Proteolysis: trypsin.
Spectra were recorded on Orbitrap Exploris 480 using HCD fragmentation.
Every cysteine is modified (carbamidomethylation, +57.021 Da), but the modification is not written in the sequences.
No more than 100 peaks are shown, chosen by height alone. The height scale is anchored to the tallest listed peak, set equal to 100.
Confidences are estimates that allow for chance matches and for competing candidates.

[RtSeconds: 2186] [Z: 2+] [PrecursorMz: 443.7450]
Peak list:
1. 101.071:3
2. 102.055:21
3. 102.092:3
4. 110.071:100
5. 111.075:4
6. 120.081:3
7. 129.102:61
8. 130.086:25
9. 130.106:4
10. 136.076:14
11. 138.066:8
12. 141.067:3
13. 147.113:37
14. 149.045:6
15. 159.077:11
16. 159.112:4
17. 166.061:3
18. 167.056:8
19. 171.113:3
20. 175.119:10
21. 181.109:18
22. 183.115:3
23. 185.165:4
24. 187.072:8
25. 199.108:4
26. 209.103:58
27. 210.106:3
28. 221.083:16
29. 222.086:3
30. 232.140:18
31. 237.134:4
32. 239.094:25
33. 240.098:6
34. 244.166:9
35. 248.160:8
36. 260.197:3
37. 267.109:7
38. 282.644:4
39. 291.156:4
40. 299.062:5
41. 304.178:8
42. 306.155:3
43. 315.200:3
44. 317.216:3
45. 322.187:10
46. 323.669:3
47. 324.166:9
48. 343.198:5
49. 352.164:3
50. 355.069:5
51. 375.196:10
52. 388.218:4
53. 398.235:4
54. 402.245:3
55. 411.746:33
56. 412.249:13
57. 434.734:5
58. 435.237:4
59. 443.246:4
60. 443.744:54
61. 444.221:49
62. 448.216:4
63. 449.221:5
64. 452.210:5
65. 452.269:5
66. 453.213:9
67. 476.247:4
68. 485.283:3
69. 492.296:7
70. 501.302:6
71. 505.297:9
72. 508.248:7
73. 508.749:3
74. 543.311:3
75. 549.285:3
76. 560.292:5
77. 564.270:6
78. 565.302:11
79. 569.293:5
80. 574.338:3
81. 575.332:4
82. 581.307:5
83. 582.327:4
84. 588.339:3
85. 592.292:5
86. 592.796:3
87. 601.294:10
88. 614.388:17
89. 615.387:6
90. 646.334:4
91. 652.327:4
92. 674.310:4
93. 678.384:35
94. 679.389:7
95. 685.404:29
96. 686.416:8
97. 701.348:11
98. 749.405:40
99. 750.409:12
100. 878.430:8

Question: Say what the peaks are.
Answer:
147.113  y1 +K
248.160  y2 +T
565.302  y5 +LGM[+15.9949]
678.384  y6 +L
209.103  b2 +HA
322.187  b3 +L
492.296  b5 +LG
129.102  y1-H2O
130.086  y1-NH3
388.218  y4-CH4SO
501.302  y5-CH4SO
614.388  y6-CH4SO
304.178  b3-H2O
575.332  b6-CH4SO
181.109  a2
411.746  precursor-CH4SO^2
434.734  precursor-H2O^2
443.744  precursor^2
110.071  imm. H
111.075  imm. H isotope
130.106  y1-H2O isotope
210.106  b2 isotope
412.249  precursor-CH4SO^2 isotope
435.237  precursor-H2O^2 isotope
615.387  y6-CH4SO isotope
679.389  y6 isotope

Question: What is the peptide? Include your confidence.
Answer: HALLGM[+15.9949]TK (confidence 0.99)
Likely interfering peptide: KSVHEPM[+15.9949]STGLK [z=3] - y2 260.197, b3 315.200, y3 317.216, y5 505.297, b5 581.307, y8 878.430